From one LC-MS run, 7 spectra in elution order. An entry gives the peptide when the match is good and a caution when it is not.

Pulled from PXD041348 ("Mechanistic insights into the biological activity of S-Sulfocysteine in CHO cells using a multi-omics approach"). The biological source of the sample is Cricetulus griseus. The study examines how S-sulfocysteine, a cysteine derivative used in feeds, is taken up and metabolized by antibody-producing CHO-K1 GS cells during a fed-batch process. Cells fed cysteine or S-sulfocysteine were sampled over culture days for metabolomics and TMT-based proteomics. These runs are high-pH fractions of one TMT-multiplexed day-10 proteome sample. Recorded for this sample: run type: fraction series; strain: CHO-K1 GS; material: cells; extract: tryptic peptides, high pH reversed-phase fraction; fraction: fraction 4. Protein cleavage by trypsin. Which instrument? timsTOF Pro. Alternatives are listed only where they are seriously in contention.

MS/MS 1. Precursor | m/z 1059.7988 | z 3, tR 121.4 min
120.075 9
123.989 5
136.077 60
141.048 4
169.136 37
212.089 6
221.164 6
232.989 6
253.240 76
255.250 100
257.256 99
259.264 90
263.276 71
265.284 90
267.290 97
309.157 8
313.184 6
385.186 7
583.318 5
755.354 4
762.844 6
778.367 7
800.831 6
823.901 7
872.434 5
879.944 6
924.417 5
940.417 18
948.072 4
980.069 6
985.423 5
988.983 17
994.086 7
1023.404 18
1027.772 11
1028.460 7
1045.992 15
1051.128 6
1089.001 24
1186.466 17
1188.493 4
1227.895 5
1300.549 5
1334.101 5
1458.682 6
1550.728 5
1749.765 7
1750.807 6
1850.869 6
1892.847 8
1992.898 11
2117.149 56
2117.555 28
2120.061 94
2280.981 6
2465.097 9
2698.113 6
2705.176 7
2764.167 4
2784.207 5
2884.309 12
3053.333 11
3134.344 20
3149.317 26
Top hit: none found

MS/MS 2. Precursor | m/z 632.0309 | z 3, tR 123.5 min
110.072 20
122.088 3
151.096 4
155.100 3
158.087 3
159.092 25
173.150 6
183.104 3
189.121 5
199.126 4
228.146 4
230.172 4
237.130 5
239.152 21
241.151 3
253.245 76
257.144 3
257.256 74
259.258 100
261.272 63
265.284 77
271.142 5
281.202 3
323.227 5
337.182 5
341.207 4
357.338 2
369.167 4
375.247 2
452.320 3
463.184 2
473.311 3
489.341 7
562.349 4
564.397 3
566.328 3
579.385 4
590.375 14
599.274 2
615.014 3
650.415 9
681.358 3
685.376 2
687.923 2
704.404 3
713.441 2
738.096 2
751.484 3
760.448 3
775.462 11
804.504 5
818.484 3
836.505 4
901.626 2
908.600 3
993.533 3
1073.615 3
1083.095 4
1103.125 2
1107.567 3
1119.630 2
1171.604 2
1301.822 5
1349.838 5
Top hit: (tmtpro)-ALTQGPWWAQK(tmtpro)
ID confidence: 0.70
Fragment annotation:
mz,ion
159.092,imm. W
489.341,b_2
562.349,y_2-NH3
579.385,y_2
590.375,b_3
650.415,y_3
775.462,b_5
818.484,y_4-H2O
836.505,y_4
1119.630,y_6

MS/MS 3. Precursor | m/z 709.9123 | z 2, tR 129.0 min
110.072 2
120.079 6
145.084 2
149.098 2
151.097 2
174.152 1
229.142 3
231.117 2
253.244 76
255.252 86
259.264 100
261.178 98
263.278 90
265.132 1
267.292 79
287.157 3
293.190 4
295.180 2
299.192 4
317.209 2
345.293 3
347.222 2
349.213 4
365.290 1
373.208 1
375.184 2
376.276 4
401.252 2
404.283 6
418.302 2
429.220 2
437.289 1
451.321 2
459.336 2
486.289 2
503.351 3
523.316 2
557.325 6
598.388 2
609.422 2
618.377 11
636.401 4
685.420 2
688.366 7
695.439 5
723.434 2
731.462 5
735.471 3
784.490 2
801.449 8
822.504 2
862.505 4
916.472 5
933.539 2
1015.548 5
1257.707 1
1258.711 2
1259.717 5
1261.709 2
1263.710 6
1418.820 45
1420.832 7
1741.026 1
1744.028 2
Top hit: unknown

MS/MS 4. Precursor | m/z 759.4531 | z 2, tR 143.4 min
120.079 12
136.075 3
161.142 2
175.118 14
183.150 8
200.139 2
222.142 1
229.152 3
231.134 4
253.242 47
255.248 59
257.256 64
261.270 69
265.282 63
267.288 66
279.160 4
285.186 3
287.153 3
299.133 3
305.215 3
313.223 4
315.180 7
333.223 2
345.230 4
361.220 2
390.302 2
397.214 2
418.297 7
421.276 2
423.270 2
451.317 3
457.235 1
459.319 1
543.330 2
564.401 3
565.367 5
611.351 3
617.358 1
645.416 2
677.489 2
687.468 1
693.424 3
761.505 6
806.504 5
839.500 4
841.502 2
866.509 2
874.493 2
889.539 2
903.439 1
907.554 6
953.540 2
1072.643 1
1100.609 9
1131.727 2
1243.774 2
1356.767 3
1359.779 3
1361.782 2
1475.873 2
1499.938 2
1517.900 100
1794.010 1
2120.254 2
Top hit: (tmtpro)-LFGALTPLEPR
ID confidence: 0.80
Fragment annotation:
mz,ion
120.079,imm. F
175.118,y_1
305.215,whole tag
390.302,a_1
418.297,b_1
565.367,b_2
611.351,y_5
693.424,b_4
806.504,b_5
889.539,b_6-H2O
907.554,b_6
953.540,y_9
1100.609,y_10
1517.900,prec

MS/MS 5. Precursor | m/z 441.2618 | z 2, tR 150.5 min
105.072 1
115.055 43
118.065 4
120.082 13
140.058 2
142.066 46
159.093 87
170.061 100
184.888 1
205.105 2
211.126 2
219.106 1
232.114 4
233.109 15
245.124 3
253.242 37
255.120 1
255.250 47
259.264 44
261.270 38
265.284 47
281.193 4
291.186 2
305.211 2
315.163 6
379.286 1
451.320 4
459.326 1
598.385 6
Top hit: no peptide assigned

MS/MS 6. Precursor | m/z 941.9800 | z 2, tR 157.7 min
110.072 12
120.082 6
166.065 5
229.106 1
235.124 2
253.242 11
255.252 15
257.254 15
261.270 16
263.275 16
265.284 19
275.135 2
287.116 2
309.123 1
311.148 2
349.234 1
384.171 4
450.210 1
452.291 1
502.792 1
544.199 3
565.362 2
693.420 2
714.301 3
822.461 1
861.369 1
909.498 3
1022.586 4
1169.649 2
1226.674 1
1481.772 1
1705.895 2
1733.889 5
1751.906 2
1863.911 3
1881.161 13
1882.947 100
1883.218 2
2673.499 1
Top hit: none found

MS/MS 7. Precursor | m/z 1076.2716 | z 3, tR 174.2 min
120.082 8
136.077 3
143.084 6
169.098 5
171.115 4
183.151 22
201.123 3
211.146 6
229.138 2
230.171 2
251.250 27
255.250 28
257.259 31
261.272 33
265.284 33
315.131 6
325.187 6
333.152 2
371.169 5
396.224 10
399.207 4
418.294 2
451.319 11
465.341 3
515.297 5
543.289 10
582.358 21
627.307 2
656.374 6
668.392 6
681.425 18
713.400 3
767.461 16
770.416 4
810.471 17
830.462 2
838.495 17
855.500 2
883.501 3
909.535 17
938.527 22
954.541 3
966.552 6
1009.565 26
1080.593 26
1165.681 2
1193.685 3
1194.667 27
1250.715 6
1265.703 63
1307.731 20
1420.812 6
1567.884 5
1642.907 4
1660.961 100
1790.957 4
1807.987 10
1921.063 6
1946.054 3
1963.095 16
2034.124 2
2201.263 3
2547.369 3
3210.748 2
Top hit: (tmtpro)-DGVYILDLAAK(tmtpro)VDATADYIC(cam)K(tmtpro)
ID confidence: 0.35
Fragment annotation:
mz,ion
136.077,imm. Y
451.319,y_1
1080.593,b_7
1165.681,a_8
1193.685,b_8
1946.054,y_12-NH3
1963.095,y_12
2034.124,y_13
Further peaks fit a co-eluting peptide: (tmtpro)-LSYVAAGDLAPINAFIGGLAAQEVMK(tmtpro) [z=3] - y_2 582.358, b_3 668.392, b_4 767.461, y_4 810.471, b_6 909.535, y_5 938.527, y_6 1009.565, b_9 1194.667, y_9 1250.715, b_10 1265.703, y_10 1307.731, y_11 1420.812, y_12 1567.884, b_15 1807.987